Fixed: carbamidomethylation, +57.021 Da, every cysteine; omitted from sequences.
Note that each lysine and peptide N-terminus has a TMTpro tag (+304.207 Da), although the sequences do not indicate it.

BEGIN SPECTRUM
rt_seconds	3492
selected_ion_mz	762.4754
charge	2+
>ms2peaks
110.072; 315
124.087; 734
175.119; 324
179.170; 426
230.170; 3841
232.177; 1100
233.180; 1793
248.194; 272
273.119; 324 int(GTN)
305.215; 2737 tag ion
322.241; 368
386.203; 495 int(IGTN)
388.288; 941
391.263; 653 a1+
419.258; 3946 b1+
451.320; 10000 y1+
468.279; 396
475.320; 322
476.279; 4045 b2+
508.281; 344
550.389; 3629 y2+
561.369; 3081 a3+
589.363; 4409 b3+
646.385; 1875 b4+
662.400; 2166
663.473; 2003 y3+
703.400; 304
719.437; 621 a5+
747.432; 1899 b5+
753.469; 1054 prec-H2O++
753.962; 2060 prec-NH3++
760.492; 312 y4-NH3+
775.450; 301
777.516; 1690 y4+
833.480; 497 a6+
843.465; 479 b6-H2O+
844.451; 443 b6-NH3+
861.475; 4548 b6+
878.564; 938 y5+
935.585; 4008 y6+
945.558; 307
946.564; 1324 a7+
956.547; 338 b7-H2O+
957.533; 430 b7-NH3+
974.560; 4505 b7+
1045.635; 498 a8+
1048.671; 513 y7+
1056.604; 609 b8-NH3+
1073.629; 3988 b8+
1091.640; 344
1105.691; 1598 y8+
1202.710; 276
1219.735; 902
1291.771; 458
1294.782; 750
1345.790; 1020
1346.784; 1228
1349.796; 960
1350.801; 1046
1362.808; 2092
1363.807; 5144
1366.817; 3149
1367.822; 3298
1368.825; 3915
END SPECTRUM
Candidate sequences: {"NGIGTNLVK": 0.99}
Chemical formula: C55[13C]14H120N14[15N]4O19
Bonds covered: 8 of 8
Protein match: N-alpha-acetyltransferase 30 (NAA30, Q147X3)
Location: 296-304
Protein's organism: Homo sapiens
Observed mass: 1522.936 Da
Residues the ladder does not order: none

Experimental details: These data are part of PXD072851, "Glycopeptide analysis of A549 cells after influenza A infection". Enzyme used for proteolysis: trypsin. Fragmented using HCD.